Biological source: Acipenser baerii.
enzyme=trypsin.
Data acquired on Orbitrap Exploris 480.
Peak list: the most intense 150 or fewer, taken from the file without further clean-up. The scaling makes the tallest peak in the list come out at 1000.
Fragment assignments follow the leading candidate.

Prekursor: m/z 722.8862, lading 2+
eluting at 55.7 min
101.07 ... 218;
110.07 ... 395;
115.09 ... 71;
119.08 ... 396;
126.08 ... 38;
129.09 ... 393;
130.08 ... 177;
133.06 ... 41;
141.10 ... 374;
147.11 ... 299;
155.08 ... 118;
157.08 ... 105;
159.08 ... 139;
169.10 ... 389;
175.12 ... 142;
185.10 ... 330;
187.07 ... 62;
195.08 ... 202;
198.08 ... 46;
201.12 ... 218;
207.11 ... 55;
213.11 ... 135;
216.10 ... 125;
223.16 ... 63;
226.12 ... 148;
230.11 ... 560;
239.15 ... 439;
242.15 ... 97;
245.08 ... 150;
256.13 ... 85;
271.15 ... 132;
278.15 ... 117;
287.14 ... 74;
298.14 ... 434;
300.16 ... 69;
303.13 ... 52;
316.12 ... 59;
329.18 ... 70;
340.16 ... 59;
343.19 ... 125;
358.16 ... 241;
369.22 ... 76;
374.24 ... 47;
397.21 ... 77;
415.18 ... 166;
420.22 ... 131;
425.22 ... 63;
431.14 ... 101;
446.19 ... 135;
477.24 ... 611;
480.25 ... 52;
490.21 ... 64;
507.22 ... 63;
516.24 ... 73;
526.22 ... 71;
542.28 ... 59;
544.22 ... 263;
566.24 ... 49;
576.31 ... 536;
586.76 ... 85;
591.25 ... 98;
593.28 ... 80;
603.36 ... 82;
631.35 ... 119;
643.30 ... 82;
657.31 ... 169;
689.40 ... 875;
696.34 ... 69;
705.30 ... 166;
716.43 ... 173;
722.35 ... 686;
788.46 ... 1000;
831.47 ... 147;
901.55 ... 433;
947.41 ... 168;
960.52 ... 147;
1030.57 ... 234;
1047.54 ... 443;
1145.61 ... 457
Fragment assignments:
y1+: 175.12
b3+: 300.16
int(GGST): 303.13
int(IDE): 358.16
b4+: 415.18
y4+: 420.22
y5+: 477.24
b5-H2O+: 526.22
b5+: 544.22
y6+: 576.31
b6+: 657.31
y7+: 689.40
y8+: 788.46
y9+: 901.55
y11+: 1145.61
Proposed sequence: ADIDEIVLVGGSTR (confidence 99%)
Elemental formula: C61H105N17O23; Precursor mass error: +0.6 ppm; Intensity explained: 33%; Bond coverage: 9 of 13; From protein: Endoplasmic reticulum chaperone BIP (hspa5, A0A3G2LMS4); Position in protein: 351-364; Precursor neutral mass: 1443.758 Da; Residues the ladder does not order: A1-I3, G11-T13